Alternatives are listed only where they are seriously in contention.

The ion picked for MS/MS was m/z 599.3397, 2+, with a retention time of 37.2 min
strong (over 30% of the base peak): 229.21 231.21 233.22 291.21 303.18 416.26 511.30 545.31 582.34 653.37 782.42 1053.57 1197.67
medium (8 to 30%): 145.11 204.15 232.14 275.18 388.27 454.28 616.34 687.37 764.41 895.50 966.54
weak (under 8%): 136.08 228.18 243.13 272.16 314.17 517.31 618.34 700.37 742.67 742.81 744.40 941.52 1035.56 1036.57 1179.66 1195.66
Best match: (+144.10)-SALEAAGYK(+144.10) [confident]
Modifications: an iTRAQ 4-plex tag on the N-terminus and an iTRAQ 4-plex tag on K9 | Theoretical neutral mass: 1196.6645 Da | Bond coverage: 8 of 8 | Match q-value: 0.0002 | Protein: Probable transcriptional regulatory protein NGO_1291 (NGO_1291, Q5F792) | Protein positions: 185-193 | Species: Neisseria gonorrhoeae | Measured neutral mass: 1196.665 Da
Assigned peaks: 1197.67 (precursor) | 511.30 (y3) | 653.37 (y5) | 582.34 (y4) | 291.21 (y1) | 545.31 (b4) | 303.18 (b2) | 782.42 (y6) | 416.26 (b3) | 232.14 (b1) | 454.28 (y2) | 388.27 (a3) | 616.34 (b5) | 966.54 (y8) | 895.50 (y7) | 145.11 (tag ion) | 764.41 (y6-H2O) | 204.15 (a1) | 275.18 (a2) | 687.37 (b6) | 744.40 (b7) | 517.31 (a4) | 136.08 (imm. Y) | 314.17 (ALE internal) | 243.13 (LE internal)

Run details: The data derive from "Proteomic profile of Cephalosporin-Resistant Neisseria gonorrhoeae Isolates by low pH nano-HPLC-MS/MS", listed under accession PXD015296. The sample was taken from Neisseria gonorrhoeae. For digestion, trypsin was used. Mass spectrometer: Q Exactive.